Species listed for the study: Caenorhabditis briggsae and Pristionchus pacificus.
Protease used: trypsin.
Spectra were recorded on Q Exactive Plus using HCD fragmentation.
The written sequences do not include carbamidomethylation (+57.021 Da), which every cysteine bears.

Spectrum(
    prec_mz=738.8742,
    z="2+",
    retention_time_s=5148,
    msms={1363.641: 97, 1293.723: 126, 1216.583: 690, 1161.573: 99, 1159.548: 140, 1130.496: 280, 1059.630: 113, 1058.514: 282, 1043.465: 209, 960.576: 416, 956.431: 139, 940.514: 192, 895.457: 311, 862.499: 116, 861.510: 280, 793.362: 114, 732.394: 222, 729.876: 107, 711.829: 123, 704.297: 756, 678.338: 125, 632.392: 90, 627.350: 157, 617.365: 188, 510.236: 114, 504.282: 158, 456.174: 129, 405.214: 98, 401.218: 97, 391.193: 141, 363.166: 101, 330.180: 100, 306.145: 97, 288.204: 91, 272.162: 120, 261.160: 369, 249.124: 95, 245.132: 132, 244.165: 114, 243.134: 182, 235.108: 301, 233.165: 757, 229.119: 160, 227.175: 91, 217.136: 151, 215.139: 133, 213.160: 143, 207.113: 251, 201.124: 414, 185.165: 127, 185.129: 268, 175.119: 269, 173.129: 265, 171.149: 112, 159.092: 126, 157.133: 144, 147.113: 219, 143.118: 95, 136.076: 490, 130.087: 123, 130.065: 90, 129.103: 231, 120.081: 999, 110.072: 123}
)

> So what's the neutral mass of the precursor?
First m/z − 1.00728, then × 2: 1475.734 Da.

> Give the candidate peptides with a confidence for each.
IFGTYYDLLSER
Match probability: 99%

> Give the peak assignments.
120.081 = F immonium | 136.076 = Y immonium | 175.119 = y_1 | 233.165 = a_2 | 261.160 = b_2 | 306.145 = int FGT | 391.193 = y_3 | 401.218 = b_4-H2O | 504.282 = y_4 | 617.365 = y_5 | 729.876 = precursor-H2O^2 | 732.394 = y_6 | 895.457 = y_7 | 1058.514 = y_8 | 1159.548 = y_9 | 1216.583 = y_10 | 1363.641 = y_11

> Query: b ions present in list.
b2.

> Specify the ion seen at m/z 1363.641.
m/z 1363.641 is y_11: the last 11 residues (FGTYYDLLSER), charge 1+.

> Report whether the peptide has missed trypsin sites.
It has none.

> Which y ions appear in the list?
y1, y3, y4, y5, y6, y7, y8, y9, y10 and y11.